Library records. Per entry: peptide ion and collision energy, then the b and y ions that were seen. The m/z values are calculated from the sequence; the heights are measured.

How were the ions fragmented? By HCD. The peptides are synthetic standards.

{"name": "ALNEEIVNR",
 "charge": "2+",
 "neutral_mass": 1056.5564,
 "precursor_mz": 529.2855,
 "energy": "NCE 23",
 "mz": [175.119, 185.128, 289.162, 299.171, 388.230, 428.214, 437.225, 493.767, 501.314, 557.257, 630.357, 670.341, 759.400, 769.409, 873.442],
 "intensity": [5, 36, 18, 16, 32, 16, 52, 12, 35, 13, 47, 9, 38, 4, 100],
 "ann": ["y1", "b2", "y2", "b3", "y3", "b4", "y7^2", "y8^2", "y4", "b5", "y5", "b6", "y6", "b7", "y7"]}

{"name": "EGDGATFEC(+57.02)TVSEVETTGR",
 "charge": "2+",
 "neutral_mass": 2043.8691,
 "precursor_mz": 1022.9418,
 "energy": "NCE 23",
 "mz": [175.119, 232.140, 333.188, 430.157, 434.236, 531.205, 563.278, 662.347, 678.273, 791.389, 807.316, 808.367, 843.886, 872.396, 878.421, 929.910, 958.421, 967.346, 977.490, 1078.537, 1167.462, 1238.568, 1254.494, 1367.611, 1482.605, 1514.679, 1611.648, 1615.727],
 "intensity": [3, 18, 18, 20, 31, 17, 46, 25, 14, 17, 18, 14, 4, 18, 100, 5, 5, 5, 28, 35, 20, 57, 5, 46, 5, 30, 4, 14],
 "ann": ["y1", "y2", "y3", "b5", "y4", "b6", "y5", "y6", "b7", "y7", "b8", "y14^2", "y15^2", "y16^2", "y8", "y17^2", "y18^2", "b9", "y9", "y10", "b11", "y11", "b12", "y12", "b14", "y13", "b15", "y14"]}

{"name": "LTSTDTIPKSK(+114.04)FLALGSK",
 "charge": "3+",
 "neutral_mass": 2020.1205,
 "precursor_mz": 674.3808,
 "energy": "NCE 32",
 "mz": [147.113, 215.139, 234.145, 291.166, 404.250, 475.287, 518.246, 588.372, 596.856, 619.293, 645.382, 701.924, 735.440, 752.448, 809.962, 860.486, 904.002, 954.525, 977.578, 1064.610, 1192.705, 1289.758, 1402.842],
 "intensity": [6, 22, 5, 15, 9, 8, 4, 8, 4, 3, 100, 10, 6, 12, 16, 17, 51, 23, 3, 12, 5, 52, 2],
 "ann": ["y1", "b2", "y2", "y3", "y4", "y5", "b5", "y6", "y10^2", "b6", "y11^2", "y12^2", "y7", "y13^2", "y14^2", "y15^2", "y16^2", "y17^2", "y8", "y9", "y10", "y11", "y12"]}

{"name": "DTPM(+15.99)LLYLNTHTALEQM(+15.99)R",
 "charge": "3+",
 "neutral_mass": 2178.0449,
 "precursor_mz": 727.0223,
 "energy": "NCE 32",
 "mz": [175.119, 217.082, 314.135, 322.154, 450.213, 461.170, 501.245, 551.769, 574.254, 579.255, 608.791, 665.333, 687.338, 692.340, 746.864, 763.377, 803.406, 859.948, 864.424, 865.427, 933.466, 963.486, 981.992, 1001.483, 1102.531, 1216.574, 1329.658, 1492.721],
 "intensity": [16, 31, 4, 6, 27, 12, 27, 16, 8, 29, 33, 49, 4, 35, 100, 69, 80, 88, 76, 35, 27, 4, 16, 26, 14, 18, 8, 6],
 "ann": ["y1", "b2", "b3", "y2", "y3", "b4", "y8^2", "y9^2", "b5", "y4", "y10^2", "y11^2", "b6", "y5", "y12^2", "y6", "y13^2", "y14^2", "y7", "b15^2", "y15^2", "b8", "y16^2", "y8", "y9", "y10", "y11", "y12"]}

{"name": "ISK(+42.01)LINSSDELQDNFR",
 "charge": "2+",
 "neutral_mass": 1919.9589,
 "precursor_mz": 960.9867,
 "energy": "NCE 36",
 "mz": [175.119, 201.123, 322.187, 371.229, 436.230, 484.313, 551.257, 597.397, 679.316, 792.400, 904.445, 921.442, 1036.469, 1123.501, 1210.533, 1324.576, 1437.661, 1550.745],
 "intensity": [21, 2, 12, 99, 85, 26, 21, 1, 19, 31, 2, 51, 17, 33, 51, 100, 63, 28],
 "ann": ["y1", "b2", "y2", "b3", "y3", "b4", "y4", "b5", "y5", "y6", "y15^2", "y7", "y8", "y9", "y10", "y11", "y12", "y13"]}

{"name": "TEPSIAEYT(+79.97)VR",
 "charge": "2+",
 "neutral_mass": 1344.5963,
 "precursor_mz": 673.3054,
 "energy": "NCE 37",
 "mz": [175.119, 231.098, 274.187, 818.344, 931.428],
 "intensity": [100, 52, 53, 32, 17],
 "ann": ["y1", "b2", "y2", "y6", "y7"]}

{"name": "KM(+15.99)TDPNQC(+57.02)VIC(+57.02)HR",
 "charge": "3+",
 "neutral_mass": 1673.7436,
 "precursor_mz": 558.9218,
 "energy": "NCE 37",
 "mz": [156.593, 175.119, 236.608, 276.138, 293.150, 312.178, 352.158, 377.185, 416.187, 422.699, 472.209, 492.212, 496.202, 543.750, 585.293, 589.265, 592.277, 684.361, 703.308, 831.367, 844.392, 972.450, 991.397, 1086.493, 1183.546],
 "intensity": [1, 35, 4, 7, 4, 20, 12, 5, 8, 3, 66, 80, 1, 1, 100, 8, 12, 67, 17, 7, 56, 11, 3, 3, 4],
 "ann": ["y2^2", "y1", "y3^2", "b2", "y4^2", "y2", "b6^2", "b3", "b7^2", "y6^2", "y3", "b4", "b8^2", "y8^2", "y4", "b5", "y9^2", "y5", "b6", "b7", "y6", "y7", "b8", "y8", "y9"]}

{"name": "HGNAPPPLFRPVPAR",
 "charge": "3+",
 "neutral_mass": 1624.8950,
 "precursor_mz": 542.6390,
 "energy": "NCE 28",
 "mz": [175.119, 195.088, 239.114, 287.640, 309.131, 380.168, 477.220, 526.822, 539.330, 544.293, 575.348, 623.875, 642.354, 659.393, 716.415, 726.399, 744.925, 784.410, 931.478],
 "intensity": [7, 33, 1, 3, 12, 25, 2, 1, 7, 3, 8, 78, 2, 32, 62, 5, 100, 2, 1],
 "ann": ["y1", "b2", "b5^2", "b6^2", "b3", "b4", "b5", "y9^2", "y5", "b10^2", "y10^2", "y11^2", "b12^2", "y12^2", "y13^2", "b14^2", "y14^2", "b8", "b9"]}

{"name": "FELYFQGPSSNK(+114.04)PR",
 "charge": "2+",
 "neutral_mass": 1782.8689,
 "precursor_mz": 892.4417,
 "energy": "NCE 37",
 "mz": [175.119, 272.172, 277.118, 390.202, 450.238, 514.310, 553.266, 628.353, 715.385, 802.417, 899.469, 956.491, 1084.549, 1231.618, 1394.681, 1507.765],
 "intensity": [4, 19, 100, 32, 3, 7, 3, 6, 9, 6, 39, 87, 36, 33, 11, 3],
 "ann": ["y1", "y2", "b2", "b3", "y7^2", "y3", "b4", "y4", "y5", "y6", "y7", "y8", "y9", "y10", "y11", "y12"]}

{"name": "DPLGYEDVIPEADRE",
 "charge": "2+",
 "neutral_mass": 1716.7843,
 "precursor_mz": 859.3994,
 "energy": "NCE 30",
 "mz": [213.087, 304.162, 326.171, 383.193, 419.188, 490.226, 546.256, 619.268, 675.298, 716.321, 790.325, 829.405, 889.394, 928.473, 1002.478, 1043.500, 1172.543, 1335.606, 1392.628, 1505.712],
 "intensity": [33, 16, 41, 38, 3, 13, 15, 3, 13, 100, 11, 30, 15, 19, 5, 24, 31, 15, 29, 4],
 "ann": ["b2", "y2", "b3", "b4", "y3", "y4", "b5", "y5", "b6", "y6", "b7", "y7", "b8", "y8", "b9", "y9", "y10", "y11", "y12", "y13"]}

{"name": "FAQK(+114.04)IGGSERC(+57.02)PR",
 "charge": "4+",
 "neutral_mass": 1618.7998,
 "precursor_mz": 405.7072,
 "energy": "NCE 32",
 "mz": [175.119, 219.113, 272.172, 294.655, 295.158, 347.171, 359.177, 402.693, 431.203, 432.202, 459.714, 516.256, 516.759, 589.309, 637.325],
 "intensity": [3, 7, 4, 5, 2, 3, 1, 2, 10, 5, 100, 33, 17, 3, 6],
 "ann": ["y1", "b2", "y2", "y4^2", "b4^2", "b3", "y5^2", "y6^2", "y7^2", "y3", "y8^2", "y9^2", "b9^2", "b4", "y10^2"]}

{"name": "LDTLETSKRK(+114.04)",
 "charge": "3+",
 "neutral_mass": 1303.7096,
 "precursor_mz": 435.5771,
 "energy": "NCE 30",
 "mz": [229.118, 261.156, 330.166, 367.219, 417.257, 431.741, 488.283, 538.807, 545.352, 596.320, 632.384, 733.432, 862.474, 975.558],
 "intensity": [17, 5, 6, 9, 5, 22, 35, 71, 6, 100, 18, 42, 45, 6],
 "ann": ["b2", "y1", "b3", "y5^2", "y2", "y6^2", "y7^2", "y8^2", "y3", "y9^2", "y4", "y5", "y6", "y7"]}

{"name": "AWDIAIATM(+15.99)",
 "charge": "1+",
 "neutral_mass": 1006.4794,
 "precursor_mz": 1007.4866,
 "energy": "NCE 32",
 "mz": [166.053, 258.124, 267.101, 338.138, 373.151, 451.222, 486.235, 522.259, 557.272, 670.356, 741.393],
 "intensity": [19, 24, 36, 14, 100, 7, 33, 2, 47, 7, 2],
 "ann": ["y1", "b2", "y2", "y3", "b3", "y4", "b4", "y5", "b5", "b6", "b7"]}

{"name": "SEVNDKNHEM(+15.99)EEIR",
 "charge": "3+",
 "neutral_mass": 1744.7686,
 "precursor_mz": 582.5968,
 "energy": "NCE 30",
 "mz": [175.119, 217.082, 288.203, 316.150, 417.246, 462.712, 480.216, 527.233, 537.238, 546.288, 601.285, 658.799, 693.324, 715.820, 729.794, 765.354, 822.366, 959.425, 1073.468],
 "intensity": [11, 91, 24, 12, 7, 4, 10, 11, 6, 11, 24, 32, 13, 100, 7, 94, 10, 6, 7],
 "ann": ["y1", "b2", "y2", "b3", "y3", "b8^2", "y7^2", "b9^2", "y8^2", "y4", "y9^2", "y10^2", "y5", "y11^2", "b12^2", "y12^2", "y6", "y7", "y8"]}